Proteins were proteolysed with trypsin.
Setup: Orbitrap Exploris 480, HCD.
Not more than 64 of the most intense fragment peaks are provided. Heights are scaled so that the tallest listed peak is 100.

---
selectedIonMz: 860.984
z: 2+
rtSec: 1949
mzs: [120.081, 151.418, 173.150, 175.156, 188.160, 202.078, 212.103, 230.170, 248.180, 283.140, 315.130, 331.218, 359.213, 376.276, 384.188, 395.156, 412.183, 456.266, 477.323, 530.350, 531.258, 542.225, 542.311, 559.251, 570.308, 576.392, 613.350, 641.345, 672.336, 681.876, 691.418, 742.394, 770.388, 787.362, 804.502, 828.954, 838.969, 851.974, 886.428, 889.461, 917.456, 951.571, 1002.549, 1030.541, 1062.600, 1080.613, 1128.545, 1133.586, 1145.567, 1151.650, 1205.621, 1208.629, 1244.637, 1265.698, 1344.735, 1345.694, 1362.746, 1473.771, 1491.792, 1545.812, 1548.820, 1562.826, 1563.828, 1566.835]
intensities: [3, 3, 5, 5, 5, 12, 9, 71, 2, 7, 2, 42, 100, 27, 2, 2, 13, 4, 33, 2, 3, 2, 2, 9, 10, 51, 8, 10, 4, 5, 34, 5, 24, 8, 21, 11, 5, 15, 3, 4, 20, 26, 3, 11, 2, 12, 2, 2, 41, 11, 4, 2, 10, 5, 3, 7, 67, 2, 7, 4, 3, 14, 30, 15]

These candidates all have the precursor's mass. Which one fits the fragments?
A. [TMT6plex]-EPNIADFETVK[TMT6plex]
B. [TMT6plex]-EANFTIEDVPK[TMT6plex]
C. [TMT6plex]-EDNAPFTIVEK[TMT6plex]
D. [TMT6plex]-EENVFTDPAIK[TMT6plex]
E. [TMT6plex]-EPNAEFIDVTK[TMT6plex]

Option E, [TMT6plex]-EPNAEFIDVTK[TMT6plex]. Matches among the b and y ions: 11 for A, 5 for B, 5 for C, 5 for D and 21 for E.

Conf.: secure, 99%
Ions assigned:
b1 359.213
tag ion 230.170
y10 1362.746
y3 576.392
a1 331.218
b8 1145.567
y4 691.418
y2 477.323
y1 376.276
y6 951.571
b5 770.388
y5 804.502
b6 917.456
parent-H2O++ 851.974
internal-PNAE 412.183
y7 1080.613
y8 1151.650
b7 1030.541
b4 641.345
b9 1244.637
b3 570.308
internal-PN 212.103
internal-PNAEF 559.251
a4 613.350
b10 1345.694
internal-PNA 283.140
y9 1265.698
y10++ 681.876
a5 742.394
internal-PNAEFI 672.336
b2 456.266
a6 889.461
a7 1002.549
imm. F 120.081
y10-H2O 1344.735
a3 542.311
y7-H2O 1062.600
b8-NH3 1128.545
internal-NAE 315.130